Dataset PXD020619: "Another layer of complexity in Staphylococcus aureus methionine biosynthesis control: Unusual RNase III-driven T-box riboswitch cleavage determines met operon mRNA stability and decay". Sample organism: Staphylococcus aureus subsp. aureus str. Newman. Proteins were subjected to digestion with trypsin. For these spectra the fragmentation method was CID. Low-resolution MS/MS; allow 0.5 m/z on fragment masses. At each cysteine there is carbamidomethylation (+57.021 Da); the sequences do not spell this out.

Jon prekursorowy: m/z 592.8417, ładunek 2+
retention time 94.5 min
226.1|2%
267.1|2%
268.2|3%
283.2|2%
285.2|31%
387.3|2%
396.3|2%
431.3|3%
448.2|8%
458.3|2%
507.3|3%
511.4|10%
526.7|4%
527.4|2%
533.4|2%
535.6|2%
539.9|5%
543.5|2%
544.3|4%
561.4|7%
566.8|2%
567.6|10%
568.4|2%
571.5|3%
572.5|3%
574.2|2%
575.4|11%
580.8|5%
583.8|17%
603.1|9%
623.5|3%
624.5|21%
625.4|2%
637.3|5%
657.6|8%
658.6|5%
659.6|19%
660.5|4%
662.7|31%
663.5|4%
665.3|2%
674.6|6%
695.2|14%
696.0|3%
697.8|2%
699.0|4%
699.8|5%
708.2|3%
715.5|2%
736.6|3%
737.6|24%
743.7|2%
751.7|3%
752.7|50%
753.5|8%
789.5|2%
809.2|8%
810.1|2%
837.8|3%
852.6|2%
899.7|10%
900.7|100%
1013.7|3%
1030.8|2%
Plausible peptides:
1) NGIYIIDLQK[Label:13C(6)15N(2)] | secure, 99%
Modified residues: a heavy SILAC label on K10; Elemental formula: C48[13C]6H89N11[15N]2O16; Precursor error: -0.3 ppm; Cleavages seen: 7 of 9; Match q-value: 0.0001; Protein match: Small ribosomal subunit protein uS2 (rpsB, A6QGF6); Precursor neutral mass: 1183.669 Da; Order not fixed by the main ion series: N1-G2, Q9-K10
Ions assigned: b3-NH3 = 268.2, y2 = 283.2, b3 = 285.2, y3 = 396.3, b4-NH3 = 431.3, b4 = 448.2, y4 = 511.4, a5 = 533.4, b5-H2O = 543.5, b5-NH3 = 544.3, b5 = 561.4, parent-H2O++ = 583.8, y5 = 624.5, y5 isotope = 625.4, b6-NH3 = 657.6, b6 = 674.6, y6 = 737.6, b7 = 789.5, y7 = 900.7, y8 = 1013.7